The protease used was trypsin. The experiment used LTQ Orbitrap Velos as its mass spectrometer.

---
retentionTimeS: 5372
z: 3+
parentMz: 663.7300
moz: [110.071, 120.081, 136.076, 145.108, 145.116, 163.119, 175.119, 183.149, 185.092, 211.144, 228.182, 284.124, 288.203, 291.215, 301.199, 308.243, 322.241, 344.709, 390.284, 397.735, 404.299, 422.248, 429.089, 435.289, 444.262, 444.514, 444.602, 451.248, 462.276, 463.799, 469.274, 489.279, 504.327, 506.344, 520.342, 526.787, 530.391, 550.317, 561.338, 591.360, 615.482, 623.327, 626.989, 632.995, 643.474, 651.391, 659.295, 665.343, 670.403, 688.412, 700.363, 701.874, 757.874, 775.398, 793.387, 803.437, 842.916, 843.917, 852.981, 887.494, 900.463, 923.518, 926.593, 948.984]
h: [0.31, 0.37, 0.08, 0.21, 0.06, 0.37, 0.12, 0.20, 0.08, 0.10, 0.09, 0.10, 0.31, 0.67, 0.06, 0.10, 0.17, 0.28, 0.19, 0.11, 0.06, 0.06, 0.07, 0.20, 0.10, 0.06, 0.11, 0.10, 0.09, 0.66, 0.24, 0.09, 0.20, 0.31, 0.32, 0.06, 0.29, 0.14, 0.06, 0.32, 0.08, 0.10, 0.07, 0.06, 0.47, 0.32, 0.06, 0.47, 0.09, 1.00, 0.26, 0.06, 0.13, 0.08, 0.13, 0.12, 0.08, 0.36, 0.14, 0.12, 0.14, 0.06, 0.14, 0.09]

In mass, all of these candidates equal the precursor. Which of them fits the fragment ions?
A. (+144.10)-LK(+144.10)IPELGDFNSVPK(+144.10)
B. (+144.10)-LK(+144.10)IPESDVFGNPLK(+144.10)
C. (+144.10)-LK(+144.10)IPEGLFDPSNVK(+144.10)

Final answer: C, (+144.10)-LK(+144.10)IPEGLFDPSNVK(+144.10).

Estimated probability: 0.99
Marked peaks:
immonium F	120.081
cleaved tag	145.108
IP-CO internal	183.149
PS internal	185.092
IP internal	211.144
PEG internal	284.124
y1	291.215
b3++	322.241
y5++	344.709
y2	390.284
b5++	435.289
b6++	463.799
y3	504.327
b7++	520.342
b2	530.391
y4	591.360
a3	615.482
b3	643.474
b9++	651.391
PEGLFD internal	659.295
y11-NH3++	665.343
y5-H2O	670.403
y5	688.412
y6	803.437
b6	926.593